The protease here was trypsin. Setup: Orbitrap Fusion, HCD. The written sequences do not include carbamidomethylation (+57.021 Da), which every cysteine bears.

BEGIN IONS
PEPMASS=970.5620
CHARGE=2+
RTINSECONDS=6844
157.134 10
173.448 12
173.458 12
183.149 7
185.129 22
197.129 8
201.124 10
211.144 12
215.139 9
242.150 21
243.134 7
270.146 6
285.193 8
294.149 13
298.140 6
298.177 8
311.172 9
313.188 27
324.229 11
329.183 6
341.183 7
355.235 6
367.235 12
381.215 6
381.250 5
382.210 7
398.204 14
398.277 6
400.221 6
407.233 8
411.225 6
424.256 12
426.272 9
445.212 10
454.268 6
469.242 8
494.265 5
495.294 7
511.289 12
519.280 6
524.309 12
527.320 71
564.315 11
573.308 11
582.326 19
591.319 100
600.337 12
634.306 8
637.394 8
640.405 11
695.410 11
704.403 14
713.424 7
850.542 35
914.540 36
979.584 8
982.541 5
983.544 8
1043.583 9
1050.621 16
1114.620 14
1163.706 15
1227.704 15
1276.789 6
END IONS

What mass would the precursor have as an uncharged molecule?
1939.109 Da, from (m/z − 1.00728) × 2.

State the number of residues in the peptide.
Residue count: 19.

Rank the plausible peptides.
IAIGASSIIAEPLLPSLM[Oxidation]K 99%

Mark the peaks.
294.149 → y2
407.233 → y3
494.265 → y4
591.319 → y5
704.403 → y6
914.540 → y8
1043.583 → y9
1114.620 → y10
1227.704 → y11
185.129 → b2
355.235 → b4
426.272 → b5
600.337 → b7
713.424 → b8
527.320 → y5-CH4SO
573.308 → y5-H2O
640.405 → y6-CH4SO
850.542 → y8-CH4SO
979.584 → y9-CH4SO
1050.621 → y10-CH4SO
1163.706 → y11-CH4SO
1276.789 → y12-CH4SO
495.294 → b6-H2O
582.326 → b7-H2O
695.410 → b8-H2O
157.134 → a2
398.277 → a5
242.150 → internal AIG
298.140 → internal AEP
298.177 → internal LPS
313.188 → internal AIGA
324.229 → internal PLL
329.183 → internal IGAS
411.225 → internal IAEP
445.212 → internal PSLM[Oxidation]

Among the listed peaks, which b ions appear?
b2, b4, b5, b7 and b8.

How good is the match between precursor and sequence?
A theoretical m/z of 970.5605 puts the error at +1.6 ppm.

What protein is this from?
Transcriptional regulator, LysR family (HMPREF0397_1536, D5REA1), residues 100 to 118.